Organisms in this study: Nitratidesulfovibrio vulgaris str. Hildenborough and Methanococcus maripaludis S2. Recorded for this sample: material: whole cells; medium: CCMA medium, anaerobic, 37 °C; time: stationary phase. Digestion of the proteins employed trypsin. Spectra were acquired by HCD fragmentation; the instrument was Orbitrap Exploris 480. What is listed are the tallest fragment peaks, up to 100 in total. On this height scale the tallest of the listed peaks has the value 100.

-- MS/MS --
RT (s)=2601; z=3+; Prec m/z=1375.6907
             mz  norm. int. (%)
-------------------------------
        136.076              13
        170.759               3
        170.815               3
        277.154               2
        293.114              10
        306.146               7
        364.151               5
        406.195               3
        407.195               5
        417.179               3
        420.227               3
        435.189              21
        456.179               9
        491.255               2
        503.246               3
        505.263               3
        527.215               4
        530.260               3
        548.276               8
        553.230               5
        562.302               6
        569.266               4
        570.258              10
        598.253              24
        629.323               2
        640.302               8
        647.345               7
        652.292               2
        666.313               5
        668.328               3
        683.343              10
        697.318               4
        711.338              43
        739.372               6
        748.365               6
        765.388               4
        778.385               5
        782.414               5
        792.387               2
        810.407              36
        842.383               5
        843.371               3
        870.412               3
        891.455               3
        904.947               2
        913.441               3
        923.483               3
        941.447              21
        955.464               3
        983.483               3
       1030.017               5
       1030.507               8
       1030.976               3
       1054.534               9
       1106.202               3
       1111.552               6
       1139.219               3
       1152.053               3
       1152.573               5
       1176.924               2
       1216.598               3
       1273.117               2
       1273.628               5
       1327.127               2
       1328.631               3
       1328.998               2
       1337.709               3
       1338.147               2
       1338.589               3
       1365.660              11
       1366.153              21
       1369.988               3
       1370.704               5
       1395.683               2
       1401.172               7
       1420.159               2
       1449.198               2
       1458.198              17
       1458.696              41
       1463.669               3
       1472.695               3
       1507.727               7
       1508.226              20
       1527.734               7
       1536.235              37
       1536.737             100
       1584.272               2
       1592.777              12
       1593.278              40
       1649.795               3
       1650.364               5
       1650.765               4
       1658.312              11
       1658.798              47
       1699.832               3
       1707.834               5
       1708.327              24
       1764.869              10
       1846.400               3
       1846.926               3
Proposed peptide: AAYEYLVMLGVNAGQLEMISYGKERPAVEGHGEAAWSK (confident, 99%)
Chemical formula: C184H282N48O56S2
Precursor error: +8.9 ppm
Intensity explained: 71%
Bonds covered: 20 of 37
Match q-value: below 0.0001
Species: Nitratidesulfovibrio vulgaris
Precursor neutral mass: 4124.050 Da
Peak identities: 136.08 -> immonium Y | 306.15 -> b3 | 364.15 -> internal-AYE | 406.20 -> internal-EYL | 407.20 -> a4 | 417.18 -> b4-H2O | 420.23 -> y3 | 435.19 -> b4 | 456.18 -> internal-YEY | 491.26 -> y4 | 505.26 -> internal-EYLV | 527.22 -> internal-AYEY | 562.30 -> y5 | 570.26 -> a5 | 598.25 -> b5 | 683.34 -> a6 | 711.34 -> b6 | 739.37 -> y14-NH3++ | 748.37 -> y7 | 792.39 -> b7-H2O | 810.41 -> b7 | 904.95 -> y17++ | 941.45 -> b8 | 1030.02 -> y19++ | 1054.53 -> b9 | 1111.55 -> b10 | 1152.05 -> y21++ | 1216.60 -> y22++ | 1273.12 -> y23++ | 1273.63 -> y23++ isotope | 1328.63 -> y24-NH3++ | 1365.66 -> y25++ | 1366.15 -> y25++ isotope | 1369.99 -> precursor-NH3+++ | 1395.68 -> b13 | 1401.17 -> y26++ | 1449.20 -> y27-H2O++ | 1458.20 -> y27++ | 1458.70 -> y27++ isotope | 1507.73 -> y28++ | 1508.23 -> y28++ isotope | 1527.73 -> y29-NH3++ | 1536.24 -> y29++ | 1536.74 -> y29++ isotope | 1584.27 -> y30-NH3++ | 1592.78 -> y30++ | 1593.28 -> y30++ isotope | 1649.80 -> y31-NH3++ | 1658.31 -> y31++ | 1707.83 -> y32++